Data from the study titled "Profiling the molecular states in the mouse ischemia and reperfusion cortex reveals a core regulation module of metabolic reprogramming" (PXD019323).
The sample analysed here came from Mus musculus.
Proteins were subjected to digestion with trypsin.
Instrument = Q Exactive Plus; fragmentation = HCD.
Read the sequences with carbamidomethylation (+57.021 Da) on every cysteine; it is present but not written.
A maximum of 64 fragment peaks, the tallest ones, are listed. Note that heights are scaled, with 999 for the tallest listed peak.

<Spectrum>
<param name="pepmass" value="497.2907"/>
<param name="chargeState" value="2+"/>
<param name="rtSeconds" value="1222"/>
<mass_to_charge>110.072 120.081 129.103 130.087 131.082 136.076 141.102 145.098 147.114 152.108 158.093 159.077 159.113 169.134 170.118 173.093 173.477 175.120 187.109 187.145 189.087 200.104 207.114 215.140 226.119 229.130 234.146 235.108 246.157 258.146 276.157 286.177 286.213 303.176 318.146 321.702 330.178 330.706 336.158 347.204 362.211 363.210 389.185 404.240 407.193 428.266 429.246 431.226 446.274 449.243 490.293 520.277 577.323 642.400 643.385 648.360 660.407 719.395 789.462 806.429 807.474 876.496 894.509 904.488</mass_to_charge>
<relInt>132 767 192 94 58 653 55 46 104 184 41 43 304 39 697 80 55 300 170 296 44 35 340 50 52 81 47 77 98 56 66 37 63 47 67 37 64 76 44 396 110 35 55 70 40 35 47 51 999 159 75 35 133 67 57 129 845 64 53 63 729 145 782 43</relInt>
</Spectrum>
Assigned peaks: 120.08 immonium F, 145.10 TA-CO internal, 158.09 y1-NH3, 159.11 a2, 173.09 TA internal, 175.12 y1, 187.11 b2, 207.11 SF-CO internal, 229.13 y2-NH3, 235.11 SF internal, 246.16 y2, 321.70 y5-H2O(2+), 330.18 y3-NH3, 330.71 y5(2+), 347.20 y3, 362.21 FK[+86.0368] internal, 404.24 y6(2+), 428.27 y4-H2O, 429.25 y4-NH3, 446.27 y4, 449.24 SFK[+86.0368] internal, 642.40 y5-H2O, 643.39 y5-NH3, 660.41 y5, 789.46 y6-H2O, 807.47 y6, 876.50 y7-H2O, 894.51 y7
Best match: VSFK[+86.0368]VTAR (0.90)
Molecular formula: C45H76N12O13; Calculated monoisotopic mass: 992.5655 Da; Share of listed intensity explained: 64%; Backbone bonds with an ion: 7 of 7; Protein: Sodium/potassium-transporting ATPase subunit beta-3 (Atp1b3, P97370); Position in protein: 270-277